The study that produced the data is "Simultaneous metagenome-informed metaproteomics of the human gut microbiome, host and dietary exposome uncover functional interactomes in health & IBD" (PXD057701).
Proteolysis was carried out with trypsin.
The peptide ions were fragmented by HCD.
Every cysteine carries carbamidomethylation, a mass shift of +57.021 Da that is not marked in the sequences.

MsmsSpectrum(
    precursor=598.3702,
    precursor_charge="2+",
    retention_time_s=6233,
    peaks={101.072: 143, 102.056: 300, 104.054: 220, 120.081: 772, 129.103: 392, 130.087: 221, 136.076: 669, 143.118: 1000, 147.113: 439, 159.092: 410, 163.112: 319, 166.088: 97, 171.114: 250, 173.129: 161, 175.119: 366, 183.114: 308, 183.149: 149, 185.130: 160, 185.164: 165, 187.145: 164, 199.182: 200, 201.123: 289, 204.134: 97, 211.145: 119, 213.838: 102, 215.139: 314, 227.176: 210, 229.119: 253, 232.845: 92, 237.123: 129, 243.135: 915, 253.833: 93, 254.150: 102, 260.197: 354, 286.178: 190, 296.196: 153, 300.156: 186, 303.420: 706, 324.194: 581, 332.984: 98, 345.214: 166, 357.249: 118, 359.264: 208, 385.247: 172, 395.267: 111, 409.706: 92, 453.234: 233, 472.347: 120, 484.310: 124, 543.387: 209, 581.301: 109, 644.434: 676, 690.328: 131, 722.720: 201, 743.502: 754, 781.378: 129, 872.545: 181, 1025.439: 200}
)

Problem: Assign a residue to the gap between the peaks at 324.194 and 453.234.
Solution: Taking the difference yields 129.040, in agreement with glutamate (E), residue mass 129.043.

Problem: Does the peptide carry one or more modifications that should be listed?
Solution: Yep: cyclisation to pyroglutamate on the N-terminus.

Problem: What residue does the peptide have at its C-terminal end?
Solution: Lysine [K].

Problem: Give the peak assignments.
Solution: [(147.113, "y1+ +K"), (260.197, "y2+ +L"), (359.264, "y3+ +V"), (472.347, "y4+ +L"), (543.387, "y5+ +A"), (644.434, "y6+ +T"), (743.502, "y7+ +V"), (872.545, "y8+ +E"), (324.194, "b3+ +[Gln->pyro-Glu]-QVL"), (453.234, "b4+ +E"), (129.103, "y1-H2O+"), (130.087, "y1-NH3+"), (484.310, "y9-H2O++"), (183.114, "a2+"), (296.196, "a3+"), (286.178, "int TAL"), (385.247, "int VTAL"), (101.072, "imm Q"), (102.056, "imm E")]

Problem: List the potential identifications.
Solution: [Gln->pyro-Glu]-QVLEVTALVLK (99%)

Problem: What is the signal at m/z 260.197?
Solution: The signal at m/z 260.197 corresponds to y2+, namely the last 2 residues (LK), charge 1+.